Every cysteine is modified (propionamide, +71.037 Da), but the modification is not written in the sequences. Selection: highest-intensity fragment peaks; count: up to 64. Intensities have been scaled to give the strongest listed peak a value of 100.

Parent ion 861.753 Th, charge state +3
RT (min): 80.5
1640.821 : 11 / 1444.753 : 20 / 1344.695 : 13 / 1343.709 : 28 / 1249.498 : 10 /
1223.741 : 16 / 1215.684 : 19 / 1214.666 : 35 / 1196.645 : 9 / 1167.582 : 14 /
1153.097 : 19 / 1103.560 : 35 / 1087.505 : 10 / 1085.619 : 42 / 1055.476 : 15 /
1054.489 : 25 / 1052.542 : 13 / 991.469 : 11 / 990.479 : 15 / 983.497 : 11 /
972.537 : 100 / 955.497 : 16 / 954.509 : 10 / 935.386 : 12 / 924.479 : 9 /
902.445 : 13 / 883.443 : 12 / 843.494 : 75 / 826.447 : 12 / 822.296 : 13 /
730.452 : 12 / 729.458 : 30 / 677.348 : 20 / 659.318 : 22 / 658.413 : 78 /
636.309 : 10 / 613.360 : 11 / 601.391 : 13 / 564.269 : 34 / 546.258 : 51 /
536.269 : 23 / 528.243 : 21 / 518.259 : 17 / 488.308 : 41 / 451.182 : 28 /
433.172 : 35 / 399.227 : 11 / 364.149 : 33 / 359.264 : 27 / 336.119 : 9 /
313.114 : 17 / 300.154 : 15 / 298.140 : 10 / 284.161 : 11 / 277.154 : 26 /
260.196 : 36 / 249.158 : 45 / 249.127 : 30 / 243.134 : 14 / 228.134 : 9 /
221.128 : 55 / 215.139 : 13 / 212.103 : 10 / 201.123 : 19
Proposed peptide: TFDSIISSNCTEELENAGIEVLK 99%
PTMs: only the fixed ones; Explained intensity: 60%; Cleavages seen: 16 of 22; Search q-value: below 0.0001; From protein: Glutathione reductase (GSR, E1BKZ1); Location: 266-288; Organism: Bos taurus; Measured neutral mass: 2582.237 Da
Ion assignments:
- y_9, 972.537
- y_6, 658.413
- y_8, 843.494
- a_2, 221.128
- b_5-H2O, 546.258
- y_10, 1085.619
- y_4, 488.308
- y_2, 260.196
- b_4-H2O, 433.172
- y_11, 1214.666
- b_5, 564.269
- b_3, 364.149
- b_2, 249.127
- b_4, 451.182
- y_12, 1343.709
- y_3, 359.264
- a_5, 536.269
- b_6, 677.348
- y_13, 1444.753
- internal SI, 201.123
- internal GIE, 300.154
- internal EL, 243.134
- y_5, 601.391
- internal EL-CO, 215.139
- internal GIEV, 399.227
- y_11-H2O, 1196.645

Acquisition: The analysed material came from Bos taurus. Recorded for this sample: strain: German Holstein; material: kidney cortex and medulla; medium: total mixed ration, 15% crude protein. The digestion used trypsin. Spectrometer: Q Exactive HF.